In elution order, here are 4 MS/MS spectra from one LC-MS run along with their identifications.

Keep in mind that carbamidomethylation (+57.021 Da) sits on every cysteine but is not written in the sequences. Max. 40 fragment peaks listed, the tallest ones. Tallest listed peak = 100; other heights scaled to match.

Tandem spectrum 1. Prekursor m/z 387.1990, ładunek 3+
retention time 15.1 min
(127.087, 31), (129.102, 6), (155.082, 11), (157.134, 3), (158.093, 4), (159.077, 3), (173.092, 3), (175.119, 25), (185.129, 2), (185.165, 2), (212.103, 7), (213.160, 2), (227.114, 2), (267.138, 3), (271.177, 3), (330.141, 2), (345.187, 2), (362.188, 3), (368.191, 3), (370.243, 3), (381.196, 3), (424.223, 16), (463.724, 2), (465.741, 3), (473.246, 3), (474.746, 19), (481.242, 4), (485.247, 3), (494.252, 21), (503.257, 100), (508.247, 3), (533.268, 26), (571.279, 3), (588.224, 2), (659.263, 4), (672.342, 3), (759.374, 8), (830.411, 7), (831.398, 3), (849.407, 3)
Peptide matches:
#1 GPGTASRPSSSR | 0.99
Calculated monoisotopic mass: 1158.5741 Da
Organism: Homo sapiens
Order taken from the database: A5-S6, P8-S11
Peak identities:
y1	175.119
y5	533.268
y5^2+	267.138
y6^2+	345.187
y8^2+	424.223
y9^2+	474.746
y10^2+	503.257
y11^3+	368.191
b2	155.082
b3	212.103
y1-NH3	158.093
y6-NH3	672.342
y7-NH3	759.374
y8-NH3	830.411
y9-H2O^2+	465.741
y10-H2O^2+	494.252
a2	127.087
precursor-H2O^3+	381.196
int GT	159.077
int TA	173.092

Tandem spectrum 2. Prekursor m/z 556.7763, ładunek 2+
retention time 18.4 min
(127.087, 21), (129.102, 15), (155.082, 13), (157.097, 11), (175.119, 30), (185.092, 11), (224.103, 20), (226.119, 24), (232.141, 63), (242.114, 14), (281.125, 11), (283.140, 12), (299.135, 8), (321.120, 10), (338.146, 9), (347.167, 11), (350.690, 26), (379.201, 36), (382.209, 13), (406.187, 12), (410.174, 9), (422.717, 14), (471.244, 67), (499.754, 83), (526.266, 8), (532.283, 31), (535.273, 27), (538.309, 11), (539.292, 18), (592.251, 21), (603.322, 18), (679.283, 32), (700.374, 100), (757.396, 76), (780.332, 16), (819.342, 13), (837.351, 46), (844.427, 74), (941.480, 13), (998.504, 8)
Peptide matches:
#1 (carb)-AGPSGPAGKDGR | 0.99
Calculated monoisotopic mass: 1111.5370 Da
Organism: Homo sapiens
Order taken from the database: G8-K9
Peak identities:
y1	175.119
y2	232.141
y3	347.167
y5	532.283
y6	603.322
y7	700.374
y7^2+	350.690
y8	757.396
y8^2+	379.201
y9	844.427
y9^2+	422.717
y10	941.480
y10^2+	471.244
y11	998.504
y11^2+	499.754
b4-H2O	338.146
int GP-CO	127.087
int GP	155.082
int PS-CO	157.097
int PS	185.092
int GPS-H2O	224.103
int GPA	226.119
int GPS	242.114
int GPAG	283.140
int GPSG	299.135
int PAGKDG	526.266

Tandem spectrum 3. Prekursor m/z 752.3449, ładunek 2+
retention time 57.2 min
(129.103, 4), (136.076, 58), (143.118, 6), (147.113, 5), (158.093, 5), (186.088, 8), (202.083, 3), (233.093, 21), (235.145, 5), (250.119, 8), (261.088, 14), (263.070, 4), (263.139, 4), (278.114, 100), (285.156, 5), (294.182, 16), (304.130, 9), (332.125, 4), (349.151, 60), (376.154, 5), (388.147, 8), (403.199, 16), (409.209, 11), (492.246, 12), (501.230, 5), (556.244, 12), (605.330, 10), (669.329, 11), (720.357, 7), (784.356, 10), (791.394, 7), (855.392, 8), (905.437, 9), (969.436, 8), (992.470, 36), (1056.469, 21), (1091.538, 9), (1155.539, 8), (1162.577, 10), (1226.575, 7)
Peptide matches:
#1 YNAVSNADLM(ox)DFK | 0.99
Calculated monoisotopic mass: 1502.6711 Da
Organism: Homo sapiens
Order taken from the database: Y1-N2
Peak identities:
y1	147.113
y2	294.182
y3	409.209
y4	556.244
y5	669.329
y6	784.356
y7	855.392
y8	969.436
y9	1056.469
y10	1155.539
y11	1226.575
b2	278.114
b3	349.151
y1-H2O	129.103
y4-CH4SO	492.246
y5-CH4SO	605.330
y6-CH4SO	720.357
y7-CH4SO	791.394
y8-CH4SO	905.437
y9-CH4SO	992.470
y10-CH4SO	1091.538
y11-CH4SO	1162.577
b2-NH3	261.088
b3-NH3	332.125
a2	250.119
int NA-CO	158.093
int NA	186.088
int SN	202.083
int M(ox)D	263.070
int NAV	285.156
int DLM(ox)	376.154
int SNAD	388.147
imm Y	136.076

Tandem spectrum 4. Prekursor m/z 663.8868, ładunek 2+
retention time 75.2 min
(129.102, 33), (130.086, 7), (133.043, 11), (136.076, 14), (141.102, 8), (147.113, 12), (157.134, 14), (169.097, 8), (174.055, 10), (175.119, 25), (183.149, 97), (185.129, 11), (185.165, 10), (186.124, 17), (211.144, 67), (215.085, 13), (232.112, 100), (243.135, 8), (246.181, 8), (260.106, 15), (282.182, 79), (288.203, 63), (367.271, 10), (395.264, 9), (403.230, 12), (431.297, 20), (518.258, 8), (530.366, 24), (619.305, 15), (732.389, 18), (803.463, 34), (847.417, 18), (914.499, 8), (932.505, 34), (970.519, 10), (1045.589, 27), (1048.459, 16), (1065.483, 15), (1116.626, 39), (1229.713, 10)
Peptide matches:
#1 PLALEGTDVGKVK | 0.99
Calculated monoisotopic mass: 1325.7555 Da
Organism: Homo sapiens
Order taken from the database: G6-D8, G10-K11
Peak identities:
y1	147.113
y2	246.181
y4	431.297
y5	530.366
y8	803.463
y9	932.505
y10	1045.589
y11	1116.626
y12	1229.713
b2	211.144
b3	282.182
b4	395.264
y1-H2O	129.102
y1-NH3	130.086
y9-H2O	914.499
a2	183.149
a4	367.271
int LA-CO	157.134
int LA	185.129
int GK	186.124
int LE	243.135

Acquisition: In terms of species, the sample is from Homo sapiens. Experimental condition: clinical group: histologically normal; time: fetal; material: heart; extract: basic reversed-phase peptide fractionation; method: basic reversed-phase fractionation, LTQ Orbitrap Elite; fraction: 16. The method of fragmentation was HCD.